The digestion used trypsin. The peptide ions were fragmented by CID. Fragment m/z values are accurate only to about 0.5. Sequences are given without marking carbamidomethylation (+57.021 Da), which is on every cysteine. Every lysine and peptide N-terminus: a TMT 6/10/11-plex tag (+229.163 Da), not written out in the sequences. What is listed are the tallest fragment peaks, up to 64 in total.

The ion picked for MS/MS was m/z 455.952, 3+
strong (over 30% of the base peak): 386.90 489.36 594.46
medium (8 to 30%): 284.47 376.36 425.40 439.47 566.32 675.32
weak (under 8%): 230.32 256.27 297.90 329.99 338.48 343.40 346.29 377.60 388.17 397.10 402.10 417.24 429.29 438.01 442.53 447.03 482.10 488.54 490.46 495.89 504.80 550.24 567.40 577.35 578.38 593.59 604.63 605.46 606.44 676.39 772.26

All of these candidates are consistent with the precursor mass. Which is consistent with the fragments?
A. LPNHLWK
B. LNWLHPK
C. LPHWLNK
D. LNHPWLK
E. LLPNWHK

Answer: D, LNHPWLK. Ion matches (b and y): 6 for A, 4 for B, 5 for C, 12 for D and 3 for E.

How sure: 0.98
Fragment annotation:
m/z 297.90: b3^2
m/z 343.40: b1
m/z 376.36: y1
m/z 386.90: y4^2
m/z 439.47: b5^2
m/z 489.36: y2
m/z 490.46: y2 iso1
m/z 495.89: b6^2
m/z 566.32: a3
m/z 577.35: b3-NH3
m/z 578.38: b3-NH3 iso1
m/z 594.46: b3
m/z 675.32: y3
m/z 676.39: y3 iso1